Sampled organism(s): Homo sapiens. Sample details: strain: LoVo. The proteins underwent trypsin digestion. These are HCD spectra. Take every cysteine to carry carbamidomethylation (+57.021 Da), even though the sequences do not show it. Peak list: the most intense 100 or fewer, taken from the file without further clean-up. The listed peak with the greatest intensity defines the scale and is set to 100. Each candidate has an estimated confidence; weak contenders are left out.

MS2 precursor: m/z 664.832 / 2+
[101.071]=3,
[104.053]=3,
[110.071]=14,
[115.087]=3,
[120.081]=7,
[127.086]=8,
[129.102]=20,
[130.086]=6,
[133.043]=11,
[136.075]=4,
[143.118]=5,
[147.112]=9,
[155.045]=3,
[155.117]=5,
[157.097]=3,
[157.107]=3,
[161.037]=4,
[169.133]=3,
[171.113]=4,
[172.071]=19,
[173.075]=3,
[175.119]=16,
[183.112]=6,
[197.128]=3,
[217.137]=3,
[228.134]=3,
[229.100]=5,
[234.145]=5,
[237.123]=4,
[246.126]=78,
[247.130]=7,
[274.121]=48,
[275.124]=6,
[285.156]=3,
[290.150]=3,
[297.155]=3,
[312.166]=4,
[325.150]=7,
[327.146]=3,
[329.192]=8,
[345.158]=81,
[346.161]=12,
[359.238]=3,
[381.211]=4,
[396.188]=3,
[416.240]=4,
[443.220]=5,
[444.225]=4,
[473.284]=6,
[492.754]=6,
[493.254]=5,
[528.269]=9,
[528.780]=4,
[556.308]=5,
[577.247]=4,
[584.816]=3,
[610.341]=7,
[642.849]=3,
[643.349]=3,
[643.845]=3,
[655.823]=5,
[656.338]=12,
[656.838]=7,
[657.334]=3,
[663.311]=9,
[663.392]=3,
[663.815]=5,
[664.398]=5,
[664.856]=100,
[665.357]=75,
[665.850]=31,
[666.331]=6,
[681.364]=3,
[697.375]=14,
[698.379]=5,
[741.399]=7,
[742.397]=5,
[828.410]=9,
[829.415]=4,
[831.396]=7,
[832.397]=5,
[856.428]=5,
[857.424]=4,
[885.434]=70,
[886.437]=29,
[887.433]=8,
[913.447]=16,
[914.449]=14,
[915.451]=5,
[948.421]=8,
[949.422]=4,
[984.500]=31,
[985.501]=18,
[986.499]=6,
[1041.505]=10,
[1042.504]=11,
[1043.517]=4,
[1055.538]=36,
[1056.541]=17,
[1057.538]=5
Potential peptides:
1. CLAVGMSHNAIR - 0.99
Modifications: only the fixed ones; Chemical formula: C54H93N19O16S2; Monoisotopic mass: 1327.6489 Da; Explained intensity: 54%; Bond coverage: 10 of 11; From protein: Peroxisome proliferator-activated receptor gamma (PPARG, P37231); Neutral mass: 1327.649 Da; Stretches of unproven order: A10-I11
Peak labels:
175.119 → y1+
359.238 → y3+
473.284 → y4+
610.341 → y5+
697.375 → y6+
828.410 → y7+
885.434 → y8+
443.220 → y8++
984.500 → y9+
492.754 → y9++
1055.538 → y10+
528.269 → y10++
584.816 → y11++
274.121 → b2+
345.158 → b3+
157.107 → y1-H2O+
327.146 → b3-H2O+
133.043 → a1+
246.126 → a2+
655.823 → precursor-H2O++
129.102 → int. VG-CO
143.118 → int. AV-CO
157.097 → int. VG
171.113 → int. AV
228.134 → int. AVG
104.053 → Imm-M
110.071 → Imm-H
247.130 → a2+ 13C
275.124 → b2+ 13C
346.161 → b3+ 13C
493.254 → y9++ 13C
698.379 → y6+ 13C
829.415 → y7+ 13C
886.437 → y8+ 13C
887.433 → y8+ 13C2
985.501 → y9+ 13C
986.499 → y9+ 13C2
1056.541 → y10+ 13C
1057.538 → y10+ 13C2